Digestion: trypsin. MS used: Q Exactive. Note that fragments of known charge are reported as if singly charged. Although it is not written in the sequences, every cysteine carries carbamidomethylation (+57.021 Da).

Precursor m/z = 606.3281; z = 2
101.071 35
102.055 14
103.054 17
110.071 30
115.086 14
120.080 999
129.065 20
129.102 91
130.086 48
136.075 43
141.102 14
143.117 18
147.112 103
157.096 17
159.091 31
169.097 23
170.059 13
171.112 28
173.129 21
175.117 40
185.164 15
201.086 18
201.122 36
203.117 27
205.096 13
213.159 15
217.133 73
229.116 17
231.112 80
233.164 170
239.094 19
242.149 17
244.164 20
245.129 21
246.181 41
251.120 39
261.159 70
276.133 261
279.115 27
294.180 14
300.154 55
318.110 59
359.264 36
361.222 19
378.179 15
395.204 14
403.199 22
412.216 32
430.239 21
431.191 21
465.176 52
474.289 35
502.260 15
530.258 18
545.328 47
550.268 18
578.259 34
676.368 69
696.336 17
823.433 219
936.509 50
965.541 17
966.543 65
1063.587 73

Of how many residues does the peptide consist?
The peptide is 11 residues long.

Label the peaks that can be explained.
147.112 → y1
246.181 → y2
359.264 → y3
474.289 → y4
545.328 → y5
676.368 → y6
823.433 → y7
412.216 → y7++
936.509 → y8
129.065 → b2
276.133 → b3
129.102 → y1-H2O
130.086 → y1-NH3
101.071 → a2
185.164 → internal-LV-CO
201.122 → internal-DL-CO
213.159 → internal-LV
229.116 → internal-DL
233.164 → internal-FI-CO
251.120 → internal-FM-CO
261.159 → internal-FI
279.115 → internal-FM
300.154 → internal-ADL
318.110 → internal-MAD
431.191 → internal-MADL
465.176 → internal-FMAD
120.080 → imm F

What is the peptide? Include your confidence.
GAFIFMADLVK
Confidence: very high, 99%